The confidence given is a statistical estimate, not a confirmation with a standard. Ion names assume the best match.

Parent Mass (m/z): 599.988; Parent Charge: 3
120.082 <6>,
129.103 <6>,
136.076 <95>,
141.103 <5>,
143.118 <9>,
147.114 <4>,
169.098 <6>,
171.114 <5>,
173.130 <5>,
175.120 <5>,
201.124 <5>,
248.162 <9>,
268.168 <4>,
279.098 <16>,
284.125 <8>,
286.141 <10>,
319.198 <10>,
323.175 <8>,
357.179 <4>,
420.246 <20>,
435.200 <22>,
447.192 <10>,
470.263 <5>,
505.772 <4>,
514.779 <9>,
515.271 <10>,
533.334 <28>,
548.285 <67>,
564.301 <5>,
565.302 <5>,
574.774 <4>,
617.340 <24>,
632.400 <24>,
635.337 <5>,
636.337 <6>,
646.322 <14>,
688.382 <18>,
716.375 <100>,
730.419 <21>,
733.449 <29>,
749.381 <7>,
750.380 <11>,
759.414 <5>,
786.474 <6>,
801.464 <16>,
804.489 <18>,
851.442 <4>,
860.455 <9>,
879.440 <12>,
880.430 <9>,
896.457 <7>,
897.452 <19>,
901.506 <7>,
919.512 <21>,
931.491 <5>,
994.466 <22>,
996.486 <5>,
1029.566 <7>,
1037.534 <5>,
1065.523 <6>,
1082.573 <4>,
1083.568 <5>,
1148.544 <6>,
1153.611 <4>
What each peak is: y1 +K = 147.114 | y2 +T = 248.162 | y3 +A = 319.198 | y4 +T = 420.246 | y5 +L = 533.334 | y6 +V = 632.400 | y7 +T = 733.449 | y8 +A = 804.489 | y9 +D = 919.512 | y10 +Y = 1082.573 | y11 +A = 1153.611 | b3 +RYD = 435.200 | b4 +L = 548.285 | b5²⁺ +P = 323.175 | b6 +A = 716.375 | b7 +Y = 879.440 | b8 +D = 994.466 | y1-H2O = 129.103 | y8-H2O = 786.474 | y9-H2O = 901.506 | b10-H2O = 1148.544 | b10-H2O²⁺ = 574.774 | a6 = 688.382 | a7 = 851.442 | int. PA-CO = 141.103 | int. PA = 169.098 | int. TV-CO = 173.130 | int. TV = 201.124 | int. YD = 279.098 | int. PAYD = 447.192 | Imm-Y = 136.076 | y10 13C = 1083.568
Top candidate: RYDLPAYDATVLTATK
Confidence: 0.99
Next best: n/a
Modifications: none
Molecular formula: C81H128N20O26
Calculated monoisotopic mass: 1796.9309 Da
Explained intensity: 69%
Backbone bonds with an ion: 13 of 15
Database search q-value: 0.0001
Observed mass: 1796.942 Da

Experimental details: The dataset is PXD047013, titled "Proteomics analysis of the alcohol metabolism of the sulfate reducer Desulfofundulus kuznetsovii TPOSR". This one is from Desulfofundulus sp. TPOSR. Recorded for this sample: strain: TPOSR (DSM 110707); genome: GCF_011393055.1; material: cells; treatment: lactate (20 mM) as electron donor; time: mid-exponential phase. Proteins were digested with trypsin. Setup: Orbitrap Exploris 480, HCD.